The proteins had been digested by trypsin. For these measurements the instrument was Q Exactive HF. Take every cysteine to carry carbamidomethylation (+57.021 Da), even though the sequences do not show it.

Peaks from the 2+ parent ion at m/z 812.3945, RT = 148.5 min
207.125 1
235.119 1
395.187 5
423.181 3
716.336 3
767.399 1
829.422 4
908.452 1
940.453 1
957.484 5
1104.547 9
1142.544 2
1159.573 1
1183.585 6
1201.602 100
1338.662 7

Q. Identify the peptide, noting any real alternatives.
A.
- MGPHPFQLSFSYGR, 99%

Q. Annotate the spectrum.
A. int(PH-CO) at 207.125, int(PH) at 235.119, a4 at 395.187, b4 at 423.181, y6 at 716.336, y7 at 829.422, b8 at 908.452, y8-NH3 at 940.453, y8 at 957.484, y9 at 1104.547, b10 at 1142.544, y10-H2O at 1183.585, y10 at 1201.602, y11 at 1338.662